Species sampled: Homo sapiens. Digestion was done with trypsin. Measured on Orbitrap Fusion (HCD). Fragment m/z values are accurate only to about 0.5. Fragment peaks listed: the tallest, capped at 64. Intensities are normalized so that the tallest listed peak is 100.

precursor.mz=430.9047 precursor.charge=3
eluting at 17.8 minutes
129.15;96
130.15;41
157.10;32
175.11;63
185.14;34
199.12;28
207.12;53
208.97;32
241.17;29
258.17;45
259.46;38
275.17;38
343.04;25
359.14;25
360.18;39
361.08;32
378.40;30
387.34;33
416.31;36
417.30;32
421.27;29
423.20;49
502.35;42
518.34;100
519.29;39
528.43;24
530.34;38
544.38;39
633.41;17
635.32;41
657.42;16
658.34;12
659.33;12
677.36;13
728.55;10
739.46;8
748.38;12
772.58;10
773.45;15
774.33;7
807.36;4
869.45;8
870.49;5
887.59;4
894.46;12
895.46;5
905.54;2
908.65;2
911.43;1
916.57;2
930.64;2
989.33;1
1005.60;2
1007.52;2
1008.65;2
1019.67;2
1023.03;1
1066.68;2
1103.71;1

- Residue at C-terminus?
  Residue: arginine (R).

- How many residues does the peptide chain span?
  The peptide has 10 residues.

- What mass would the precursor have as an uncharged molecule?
  1289.692 Da. Working: subtract the proton mass 1.00728 from the m/z, then multiply by 3.

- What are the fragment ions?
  [(518.34, "y4+"), (129.15, "a1+"), (175.11, "y1+"), (258.17, "a2+"), (519.29, "y4+ iso1"), (530.34, "b4+"), (387.34, "b6++"), (157.10, "y1-H2O+"), (378.40, "b6-H2O++"), (421.27, "y3+"), (633.41, "y5+"), (773.45, "b6+"), (774.33, "b6+ iso1"), (870.49, "b7+"), (1005.60, "y8+")]

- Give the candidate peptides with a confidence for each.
  1. REMLKDPFVR, probability 0.99

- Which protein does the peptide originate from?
  Serine/threonine-protein kinase MRCK gamma (CDC42BPG, Q6DT37), residues 1424 to 1433.

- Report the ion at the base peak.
  Peak at m/z 518.34, assigned y4+: the last 4 residues (PFVR), charge 1+.

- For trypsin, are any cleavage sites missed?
  The sequence shows 2: after R1 and K5.

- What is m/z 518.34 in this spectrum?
  You are looking at y4+ at m/z 518.34, which corresponds to the last 4 residues (PFVR), charge 1+.